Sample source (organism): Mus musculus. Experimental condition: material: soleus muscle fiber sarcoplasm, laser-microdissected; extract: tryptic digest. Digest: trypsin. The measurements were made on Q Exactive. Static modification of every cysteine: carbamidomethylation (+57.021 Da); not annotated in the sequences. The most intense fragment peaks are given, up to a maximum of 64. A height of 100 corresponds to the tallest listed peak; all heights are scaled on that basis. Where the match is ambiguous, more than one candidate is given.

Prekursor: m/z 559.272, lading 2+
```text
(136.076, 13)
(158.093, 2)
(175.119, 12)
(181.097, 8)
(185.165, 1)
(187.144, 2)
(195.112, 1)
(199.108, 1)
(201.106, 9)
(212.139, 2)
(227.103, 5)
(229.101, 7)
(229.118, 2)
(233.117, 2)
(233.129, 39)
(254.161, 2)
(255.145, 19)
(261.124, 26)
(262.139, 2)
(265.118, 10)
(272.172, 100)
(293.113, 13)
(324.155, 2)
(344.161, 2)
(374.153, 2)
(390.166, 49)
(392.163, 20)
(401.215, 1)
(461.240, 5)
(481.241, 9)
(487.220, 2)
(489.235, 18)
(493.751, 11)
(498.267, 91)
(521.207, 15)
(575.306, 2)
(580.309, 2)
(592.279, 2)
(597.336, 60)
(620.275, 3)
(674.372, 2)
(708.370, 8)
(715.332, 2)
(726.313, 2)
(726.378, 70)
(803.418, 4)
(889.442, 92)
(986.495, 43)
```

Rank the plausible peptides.
- MPYEVPEPR, 99%

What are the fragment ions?
175.119 [y1]; 272.172 [y2]; 401.215 [y3]; 498.267 [y4]; 597.336 [y5]; 726.378 [y6]; 889.442 [y7]; 986.495 [y8]; 493.751 [y8 2+]; 229.101 [b2]; 392.163 [b3]; 521.207 [b4]; 620.275 [b5]; 158.093 [y1-NH3]; 254.161 [y2-H2O]; 255.145 [y2-NH3]; 481.241 [y4-NH3]; 580.309 [y5-NH3]; 708.370 [y6-H2O]; 374.153 [b3-H2O]; 201.106 [a2]; 592.279 [a5]; 199.108 [internal PE-CO]; 227.103 [internal PE]; 229.118 [internal EV]; 233.129 [internal PY-CO]; 261.124 [internal PY]; 265.118 [internal YE-CO]; 293.113 [internal YE]; 324.155 [internal PEP]; 390.166 [internal PYE]; 489.235 [internal PYEV]; 715.332 [internal PYEVPE]; 136.076 [imm(Y)]

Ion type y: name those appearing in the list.
y1, y2, y3, y4, y5, y6, y7 and y8.

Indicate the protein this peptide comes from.
Titin (Ttn, A2ASS6), residues 33758 to 33766.